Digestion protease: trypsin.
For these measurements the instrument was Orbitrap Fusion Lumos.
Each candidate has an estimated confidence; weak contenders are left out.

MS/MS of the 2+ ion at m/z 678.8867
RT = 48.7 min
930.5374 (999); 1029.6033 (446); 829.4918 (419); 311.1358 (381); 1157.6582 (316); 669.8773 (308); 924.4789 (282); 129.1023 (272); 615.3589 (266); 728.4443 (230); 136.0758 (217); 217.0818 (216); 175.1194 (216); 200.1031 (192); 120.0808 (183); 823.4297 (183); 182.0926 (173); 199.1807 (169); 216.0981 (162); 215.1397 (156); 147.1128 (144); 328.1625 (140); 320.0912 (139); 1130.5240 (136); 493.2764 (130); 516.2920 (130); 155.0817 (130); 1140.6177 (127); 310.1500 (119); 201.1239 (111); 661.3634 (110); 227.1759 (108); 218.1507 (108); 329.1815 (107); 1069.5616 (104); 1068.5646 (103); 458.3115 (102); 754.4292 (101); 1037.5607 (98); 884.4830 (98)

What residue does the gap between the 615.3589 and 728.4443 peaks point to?
The gap amounts to 113.0854; the matching residue is leucine or isoleucine (L/I) at residue mass 113.0841.

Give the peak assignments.
y1: 175.12
y4: 516.29
y5: 615.36
y6: 728.44
y7: 829.49
y8: 930.54
y9: 1029.60
y10: 1157.66
b2: 200.10
b3: 328.16
b10: 1069.56
b2-H2O: 182.09
b3-H2O: 310.15
b3-NH3: 311.14
prec-H2O++: 669.88
int(VT): 201.12
int(TL): 215.14
int(QVT): 329.18

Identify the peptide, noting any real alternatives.
1) QAQVTTLVNNLR (confident)

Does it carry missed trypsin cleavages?
No.